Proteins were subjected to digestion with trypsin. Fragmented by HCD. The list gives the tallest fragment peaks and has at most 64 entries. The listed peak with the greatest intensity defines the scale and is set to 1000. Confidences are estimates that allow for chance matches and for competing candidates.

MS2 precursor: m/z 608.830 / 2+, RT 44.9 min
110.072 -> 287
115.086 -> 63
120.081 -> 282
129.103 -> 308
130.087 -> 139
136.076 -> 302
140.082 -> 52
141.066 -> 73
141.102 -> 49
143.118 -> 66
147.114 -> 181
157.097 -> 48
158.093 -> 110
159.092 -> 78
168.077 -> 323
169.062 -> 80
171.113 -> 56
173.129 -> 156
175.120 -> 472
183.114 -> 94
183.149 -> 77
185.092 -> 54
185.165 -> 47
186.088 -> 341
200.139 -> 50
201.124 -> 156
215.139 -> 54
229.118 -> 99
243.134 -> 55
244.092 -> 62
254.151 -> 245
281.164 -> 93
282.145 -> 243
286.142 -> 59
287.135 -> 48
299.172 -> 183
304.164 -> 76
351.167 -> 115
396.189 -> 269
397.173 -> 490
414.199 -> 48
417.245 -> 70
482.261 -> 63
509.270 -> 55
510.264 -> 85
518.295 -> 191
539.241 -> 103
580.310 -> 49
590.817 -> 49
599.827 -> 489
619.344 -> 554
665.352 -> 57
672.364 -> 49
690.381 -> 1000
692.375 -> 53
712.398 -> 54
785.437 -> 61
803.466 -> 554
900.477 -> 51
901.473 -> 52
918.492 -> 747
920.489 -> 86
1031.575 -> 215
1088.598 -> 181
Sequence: QGIDLATTLER (high, 99%)
Mods: none | Formula: C51H89N15O19 | Monoisotopic mass: 1215.6459 Da | Matched intensity: 69% | Bond coverage: 10 of 10 | Neutral mass: 1215.645 Da | Residues whose order the peaks leave open: none
Annotated peaks:
mz,ion
175.12,y(1)
304.16,y(2)
417.25,y(3)
518.30,y(4)
619.34,y(5)
690.38,y(6)
803.47,y(7)
918.49,y(8)
1031.58,y(9)
1088.60,y(10)
186.09,b(2)
299.17,b(3)
414.20,b(4)
287.14,y(2)-NH3
672.36,y(6)-H2O
900.48,y(8)-H2O
901.47,y(8)-NH3
168.08,b(2)-H2O
169.06,b(2)-NH3
281.16,b(3)-H2O
282.15,b(3)-NH3
396.19,b(4)-H2O
397.17,b(4)-NH3
509.27,b(5)-H2O
580.31,b(6)-H2O
158.09,a(2)
599.83,precursor-H2O^2
143.12,internal-GI-CO
171.11,internal-GI
201.12,internal-ID-CO
215.14,internal-TL
229.12,internal-ID
243.13,internal-LE
286.14,internal-GID